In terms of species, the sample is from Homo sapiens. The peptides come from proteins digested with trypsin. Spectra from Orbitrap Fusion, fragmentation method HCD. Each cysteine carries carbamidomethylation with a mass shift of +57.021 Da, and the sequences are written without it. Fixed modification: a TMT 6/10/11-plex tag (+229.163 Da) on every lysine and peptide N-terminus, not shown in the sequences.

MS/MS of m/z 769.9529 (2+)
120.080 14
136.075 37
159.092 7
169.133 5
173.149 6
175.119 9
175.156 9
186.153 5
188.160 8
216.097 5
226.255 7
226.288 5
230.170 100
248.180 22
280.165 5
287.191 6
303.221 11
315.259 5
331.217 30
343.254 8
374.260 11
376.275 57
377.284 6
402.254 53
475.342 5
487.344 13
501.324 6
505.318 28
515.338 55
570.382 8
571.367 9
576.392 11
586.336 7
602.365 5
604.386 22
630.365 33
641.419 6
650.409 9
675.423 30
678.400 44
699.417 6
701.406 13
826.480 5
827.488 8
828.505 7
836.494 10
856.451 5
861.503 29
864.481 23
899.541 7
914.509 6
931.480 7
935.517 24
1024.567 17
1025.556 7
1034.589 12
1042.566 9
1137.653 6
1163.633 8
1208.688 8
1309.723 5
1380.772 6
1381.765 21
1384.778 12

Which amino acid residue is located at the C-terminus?
Lysine, symbol K.

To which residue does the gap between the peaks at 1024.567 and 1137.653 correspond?
The residue mass of leucine or isoleucine (L/I) is 113.084, which matches the gap of 113.086.

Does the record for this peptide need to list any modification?
Modifications to report: none.

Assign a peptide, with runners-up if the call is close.
TALYWAVEK
Est. probability: 99%

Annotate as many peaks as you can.
y1+ 376.275, y2+ 505.318, y3+ 604.386, y4+ 675.423, y5+ 861.503, y6+ 1024.567, y7+ 1137.653, y8+ 1208.688, b1+ 331.217, b2+ 402.254, b3+ 515.338, b4+ 678.400, b5+ 864.481, b6+ 935.517, b7+ 1034.589, b8+ 1163.633, a1+ 303.221, a2+ 374.260, a3+ 487.344, a4+ 650.409, imm(Y) 136.075, imm(W) 159.092, whole tag 230.170

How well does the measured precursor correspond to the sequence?
By calculation the m/z is 769.9528, which means an error of +0.2 ppm.

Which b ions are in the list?
b1, b2, b3, b4, b5, b6, b7 and b8.

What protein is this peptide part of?
Kinase D-interacting substrate of 220 kDa (KIDINS220, Q9ULH0), residues 304 to 312.

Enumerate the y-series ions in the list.
y1, y2, y3, y4, y5, y6, y7 and y8.